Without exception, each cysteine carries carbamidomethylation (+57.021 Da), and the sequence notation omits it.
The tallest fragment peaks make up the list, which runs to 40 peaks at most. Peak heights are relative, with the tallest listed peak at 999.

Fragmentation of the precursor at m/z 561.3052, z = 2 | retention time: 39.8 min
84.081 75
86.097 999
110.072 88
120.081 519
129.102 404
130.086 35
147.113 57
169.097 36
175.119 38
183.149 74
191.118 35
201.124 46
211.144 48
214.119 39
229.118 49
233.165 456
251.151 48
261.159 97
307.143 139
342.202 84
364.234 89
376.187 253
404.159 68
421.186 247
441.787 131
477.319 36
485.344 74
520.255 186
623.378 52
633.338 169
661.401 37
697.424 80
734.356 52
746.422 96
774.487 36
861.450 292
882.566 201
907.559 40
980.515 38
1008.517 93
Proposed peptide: LFDLLVNCK
Reliability: 0.99
PTMs: only the fixed ones
Molecular formula: C51H84N12O14S
Monoisotopic mass: 1120.5951 Da
Matched intensity: 78%
Bond coverage: 8 of 8
Taxon: Homo sapiens
Observed mass: 1120.596 Da
Order not shown by the fragments: none
Annotation: 86.097 = imm. L/I | 120.081 = imm. F | 233.165 = a2 | 129.102 = y1-H2O | 861.450 = y7 | 376.187 = b3 | 421.186 = y3 | 520.255 = y4 | 633.338 = y5 | 307.143 = y2 | 261.159 = b2 | 746.422 = y6 | 1008.517 = y8 | 342.202 = internal DLL | 84.081 = imm. K-NH3 | 404.159 = y3-NH3 | 147.113 = y1 | 229.118 = internal DL | 201.124 = internal DL-CO | 214.119 = internal VN | 130.086 = y1-NH3
Probably co-isolated: LHLIPSLPLPDPIKK (3+), giving 251.151 = b2 | 364.234 = b3 | 477.319 = b4 | 485.344 = y4 | 661.401 = b6 | 697.424 = y6 | 774.487 = b7 | 907.559 = y8

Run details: The sample analysed here came from Homo sapiens. Recorded for this sample: run type: fraction series; strain: Hep3B; material: cells; health: hepatocellular carcinoma; method: Q Exactive, data-dependent LC-MS/MS; fraction: fraction 19. Acquired with HCD fragmentation.